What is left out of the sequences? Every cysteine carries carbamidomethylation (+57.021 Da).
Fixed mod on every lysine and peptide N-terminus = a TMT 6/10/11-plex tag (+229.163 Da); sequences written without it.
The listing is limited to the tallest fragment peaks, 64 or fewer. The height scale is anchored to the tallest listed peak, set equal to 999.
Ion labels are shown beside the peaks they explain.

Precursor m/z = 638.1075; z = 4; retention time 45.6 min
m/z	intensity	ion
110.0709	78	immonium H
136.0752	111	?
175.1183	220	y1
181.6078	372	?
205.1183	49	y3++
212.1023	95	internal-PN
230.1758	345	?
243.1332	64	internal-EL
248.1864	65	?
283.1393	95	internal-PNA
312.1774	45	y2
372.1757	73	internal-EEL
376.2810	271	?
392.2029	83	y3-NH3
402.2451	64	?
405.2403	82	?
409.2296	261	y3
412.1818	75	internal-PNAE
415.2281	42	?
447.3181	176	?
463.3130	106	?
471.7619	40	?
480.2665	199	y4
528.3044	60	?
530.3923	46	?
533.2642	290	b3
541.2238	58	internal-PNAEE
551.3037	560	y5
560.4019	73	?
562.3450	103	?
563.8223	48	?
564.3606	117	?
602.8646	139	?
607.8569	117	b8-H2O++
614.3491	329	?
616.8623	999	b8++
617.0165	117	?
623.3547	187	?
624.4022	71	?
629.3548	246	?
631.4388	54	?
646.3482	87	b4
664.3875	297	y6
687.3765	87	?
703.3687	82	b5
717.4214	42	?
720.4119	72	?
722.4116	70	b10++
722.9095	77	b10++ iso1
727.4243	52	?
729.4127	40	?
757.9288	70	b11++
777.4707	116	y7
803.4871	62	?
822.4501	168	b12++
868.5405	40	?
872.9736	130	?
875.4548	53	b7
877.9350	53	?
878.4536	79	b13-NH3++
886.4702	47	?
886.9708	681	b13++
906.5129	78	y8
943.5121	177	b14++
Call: GMDIGTAKPNAEELLAAPHR [99%]
Theoretical neutral mass: 2548.3837 Da | Mass error: +6.7 ppm | Explained intensity: 58% | Bond coverage: 15 of 19 | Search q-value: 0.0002 | Source protein: tRNA dimethylallyltransferase (miaA, Q8XDN3) | Location: 49-68 | Protein's organism: Escherichia coli | Neutral mass: 2548.401 Da | Order not fixed by the main ion series: G1-D3, T6-A7, P9-N10

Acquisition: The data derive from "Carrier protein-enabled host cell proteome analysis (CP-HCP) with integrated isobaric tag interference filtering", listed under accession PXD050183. The specimen is from Escherichia coli. Digestion was done with trypsin. Which instrument and fragmentation? Orbitrap Fusion and HCD.